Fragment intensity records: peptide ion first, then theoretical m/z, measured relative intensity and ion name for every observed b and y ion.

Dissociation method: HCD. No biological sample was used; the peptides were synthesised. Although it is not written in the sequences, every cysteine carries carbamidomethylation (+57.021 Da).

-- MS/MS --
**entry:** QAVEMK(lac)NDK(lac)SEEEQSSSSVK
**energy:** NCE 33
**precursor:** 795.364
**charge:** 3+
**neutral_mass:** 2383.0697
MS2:
147.113 , 632 = y1;
200.103 , 240 = b2;
246.181 , 288 = y2;
299.171 , 999 = b3;
420.245 , 146 = y4;
428.214 , 137 = b4;
594.309 , 249 = y6;
722.368 , 156 = y7;
759.371 , 125 = b6;
851.411 , 253 = y8;
980.453 , 288 = y9;
988.440 , 137 = b8;
1109.496 , 218 = y10;
1196.528 , 424 = y11

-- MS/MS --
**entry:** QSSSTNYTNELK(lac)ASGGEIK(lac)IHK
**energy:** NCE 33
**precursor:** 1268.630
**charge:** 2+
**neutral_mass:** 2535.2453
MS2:
147.113 , 130 = y1;
216.098 , 152 = b2;
284.172 , 522 = y2;
397.256 , 154 = y3;
597.372 , 419 = y4;
710.456 , 207 = y5;
953.541 , 410 = y8;
1040.573 , 815 = y9;
1111.611 , 999 = y10;
1112.449 , 149 = b10;
1311.727 , 717 = y11;
1424.811 , 332 = y12;
1667.896 , 312 = y14;
1768.944 , 303 = y15

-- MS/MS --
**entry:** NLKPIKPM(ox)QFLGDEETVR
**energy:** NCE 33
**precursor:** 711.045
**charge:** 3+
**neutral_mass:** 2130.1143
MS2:
175.119 , 128 = y1;
228.134 , 190 = b2;
274.187 , 22 = y2;
356.229 , 22 = b3;
375.235 , 84 = y3;
396.261 , 13 = b7^2;
459.730 , 21 = y8^2;
504.278 , 83 = y4;
566.366 , 47 = b5;
633.320 , 270 = y5;
670.811 , 20 = y11^2;
719.338 , 348 = y12^2;
748.347 , 76 = y6;
783.385 , 404 = y13^2;
805.369 , 653 = y7;
814.429 , 25 = b14^2;
839.927 , 72 = y14^2;
888.453 , 999 = y15^2;
918.453 , 469 = y8;
952.501 , 266 = y16^2;
1065.521 , 282 = y9;
1193.580 , 154 = y10;
1340.615 , 33 = y11;
1437.668 , 560 = y12;
1565.763 , 21 = y13

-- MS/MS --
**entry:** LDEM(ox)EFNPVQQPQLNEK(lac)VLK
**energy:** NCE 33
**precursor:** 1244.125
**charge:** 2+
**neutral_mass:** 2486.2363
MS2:
147.113 , 64 = y1;
229.118 , 91 = b2;
260.197 , 99 = y2;
358.161 , 113 = b3;
359.265 , 66 = y3;
505.196 , 169 = b4;
559.381 , 174 = y4;
634.239 , 134 = b5;
688.424 , 93 = y5;
781.307 , 95 = b6;
802.467 , 180 = y6;
895.350 , 141 = b7;
915.551 , 174 = y7;
1140.662 , 999 = y9;
1268.721 , 136 = y10;
1396.779 , 129 = y11;
1592.901 , 432 = y13;
1706.944 , 94 = y14

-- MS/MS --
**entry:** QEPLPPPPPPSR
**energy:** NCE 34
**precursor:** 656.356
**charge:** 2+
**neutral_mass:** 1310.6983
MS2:
175.119 , 68 = y1;
258.108 , 144 = b2;
325.685 , 237 = y6^2;
355.161 , 135 = b3;
359.204 , 4 = y3;
374.211 , 282 = y7^2;
422.737 , 720 = y8^2;
456.257 , 32 = y4;
468.245 , 39 = b4;
553.309 , 96 = y5;
565.298 , 7 = b5;
650.362 , 330 = y6;
747.415 , 300 = y7;
844.468 , 999 = y8;
957.552 , 38 = y9;
1054.604 , 331 = y10

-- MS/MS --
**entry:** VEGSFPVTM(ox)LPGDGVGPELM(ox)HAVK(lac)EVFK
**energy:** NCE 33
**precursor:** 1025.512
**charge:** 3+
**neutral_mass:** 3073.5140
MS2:
147.113 , 421 = y1;
197.128 , 401 = y3^2;
229.118 , 820 = b2;
286.140 , 259 = b3;
294.181 , 438 = y2;
393.250 , 310 = y3;
522.292 , 133 = y4;
588.808 , 119 = y9^2;
722.408 , 304 = y5;
786.908 , 236 = y13^2;
821.477 , 168 = y6;
864.953 , 298 = y15^2;
892.514 , 194 = y7;
922.467 , 99 = y16^2;
964.444 , 127 = b9;
999.504 , 999 = y18^2;
1029.573 , 346 = y8;
1056.046 , 123 = y19^2;
1176.608 , 365 = y9;
1289.692 , 301 = y10;
1515.788 , 118 = y12;
1572.809 , 289 = y13;
1998.000 , 146 = y18